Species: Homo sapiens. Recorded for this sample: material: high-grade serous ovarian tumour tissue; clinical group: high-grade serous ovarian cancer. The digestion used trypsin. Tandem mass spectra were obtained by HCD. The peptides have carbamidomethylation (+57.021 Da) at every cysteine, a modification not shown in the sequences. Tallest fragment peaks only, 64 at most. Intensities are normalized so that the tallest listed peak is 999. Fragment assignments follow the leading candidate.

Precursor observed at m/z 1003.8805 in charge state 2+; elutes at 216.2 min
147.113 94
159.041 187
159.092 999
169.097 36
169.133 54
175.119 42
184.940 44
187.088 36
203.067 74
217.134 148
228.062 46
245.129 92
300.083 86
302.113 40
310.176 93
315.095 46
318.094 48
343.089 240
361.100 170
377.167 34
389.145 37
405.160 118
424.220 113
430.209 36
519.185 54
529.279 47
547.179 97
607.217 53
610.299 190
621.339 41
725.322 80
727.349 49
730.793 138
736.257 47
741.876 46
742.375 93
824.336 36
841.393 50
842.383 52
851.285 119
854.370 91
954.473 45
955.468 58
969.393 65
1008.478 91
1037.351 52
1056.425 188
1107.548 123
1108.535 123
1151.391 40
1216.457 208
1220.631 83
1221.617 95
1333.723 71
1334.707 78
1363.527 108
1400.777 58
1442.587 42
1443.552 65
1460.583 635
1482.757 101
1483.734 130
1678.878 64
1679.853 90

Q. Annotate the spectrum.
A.
159.092: imm(W)
1460.583: y11
343.089: b3-H2O
1216.457: y9
610.299: y4
1056.425: y8
159.041: b1
361.100: b3
217.134: PF-CO internal
730.793: y11(2+)
405.160: PFC internal
424.220: y3
1363.527: y10
547.179: b4
147.113: y1
310.176: y2
245.129: PF internal
854.370: y6
725.322: y5
203.067: SD internal
969.393: y7
1443.552: y11-NH3
519.185: a4
607.217: PFCSD internal
736.257: PFCSDE internal
228.062: b2-H2O
302.113: DW internal
389.145: SDW internal

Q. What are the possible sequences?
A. [+43.0058]-DSDWPFCSDEDWNYK
P(correct): 0.99